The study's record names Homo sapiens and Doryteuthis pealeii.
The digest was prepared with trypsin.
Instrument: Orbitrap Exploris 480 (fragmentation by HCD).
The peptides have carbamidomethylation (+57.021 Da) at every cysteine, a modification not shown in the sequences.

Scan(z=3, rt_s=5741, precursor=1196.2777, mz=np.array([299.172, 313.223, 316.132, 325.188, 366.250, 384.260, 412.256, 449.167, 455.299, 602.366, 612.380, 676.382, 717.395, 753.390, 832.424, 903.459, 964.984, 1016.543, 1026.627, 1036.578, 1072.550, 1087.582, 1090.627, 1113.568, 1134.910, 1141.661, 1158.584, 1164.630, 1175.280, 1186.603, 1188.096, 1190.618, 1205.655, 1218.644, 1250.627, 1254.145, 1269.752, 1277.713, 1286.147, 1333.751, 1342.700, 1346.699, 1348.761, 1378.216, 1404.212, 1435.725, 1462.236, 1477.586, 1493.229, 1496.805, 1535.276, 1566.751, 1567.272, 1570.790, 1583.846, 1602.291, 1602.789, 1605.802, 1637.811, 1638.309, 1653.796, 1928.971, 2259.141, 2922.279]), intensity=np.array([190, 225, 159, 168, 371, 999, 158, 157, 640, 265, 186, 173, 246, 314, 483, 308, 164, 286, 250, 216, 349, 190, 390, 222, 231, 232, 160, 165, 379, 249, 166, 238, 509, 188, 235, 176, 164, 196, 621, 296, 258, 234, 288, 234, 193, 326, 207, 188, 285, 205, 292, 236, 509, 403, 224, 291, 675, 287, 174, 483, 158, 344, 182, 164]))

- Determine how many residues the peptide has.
  Residue count: 32.

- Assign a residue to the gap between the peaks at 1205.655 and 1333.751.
  The distance between the peaks is 128.096, which fits the residue mass of lysine (K), 128.095.

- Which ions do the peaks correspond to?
  y5 at 676.382; y9 at 1090.627; y10 +D at 1205.655; y11 +K at 1333.751; y12 +Y at 1496.805; y13 +S at 1583.846; y16 +SEE at 1928.971; y16(2+) at 964.984; y21(2+) at 1250.627; y22(2+) +A at 1286.147; y23(2+) +I at 1342.700; y24(2+) +A at 1378.216; y25(2+) +D at 1435.725; y26(2+) +D at 1493.229; y27(2+) +F at 1566.751; y28(2+) +A at 1602.291; y29(2+) +A at 1637.811; y30(3+) +K at 1134.910; y31(3+) +A at 1158.584; b3 +LAK at 313.223; b4 +A at 384.260; b5 +A at 455.299; b6 +F at 602.366; b7 +D at 717.395; b8 +D at 832.424; b9 +A at 903.459; b10 +I at 1016.543; b11 +A at 1087.582; y5-64 at 612.380; y9-64 at 1026.627; y10-64 at 1141.661; y11-64 at 1269.752; y22-64(2+) at 1254.145; y29-64(2+) at 1605.802; b4-18 at 366.250; precursor-17(3+) at 1190.618; int. AFDD at 449.167; y28(2+)+i at 1602.789; y29(2+)+i at 1638.309

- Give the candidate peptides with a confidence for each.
  * LAKAAFDDAIAELDTLSEESYKDSTLIM(ox)QLLR, 99%